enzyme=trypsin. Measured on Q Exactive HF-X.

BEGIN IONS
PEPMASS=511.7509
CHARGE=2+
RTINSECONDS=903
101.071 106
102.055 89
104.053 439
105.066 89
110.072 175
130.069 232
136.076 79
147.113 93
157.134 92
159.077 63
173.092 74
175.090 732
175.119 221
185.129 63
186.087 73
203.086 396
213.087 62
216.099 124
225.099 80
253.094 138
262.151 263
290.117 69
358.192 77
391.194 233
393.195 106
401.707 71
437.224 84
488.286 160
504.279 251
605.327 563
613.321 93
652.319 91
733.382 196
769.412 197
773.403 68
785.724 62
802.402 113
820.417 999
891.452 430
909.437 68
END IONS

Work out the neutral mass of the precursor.
1021.487 Da = 2 × (m/z − 1.00728).

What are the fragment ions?
101.071 imm. Q | 102.055 imm. E | 104.053 imm. M | 159.077 internal-AS | 175.090 a2 | 175.119 y1 | 203.086 b2 | 216.099 internal-SQ | 262.151 y2 | 290.117 b3 | 358.192 y6-H2O²⁺ | 391.194 y3 | 401.707 y7-H2O²⁺ | 437.224 y8-H2O²⁺ | 504.279 y4 | 605.327 y5 | 733.382 y6 | 802.402 y7-H2O | 820.417 y7 | 891.452 y8

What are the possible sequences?
MASQTIESR
ID confidence: 99%

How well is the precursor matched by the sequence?
The m/z calculates to 511.7504, so the error is +1.0 ppm.

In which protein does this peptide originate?
ESX-5 secretion system protein EccC5 (eccC5, P9WNA5, Mycobacterium tuberculosis), residues 647 to 655.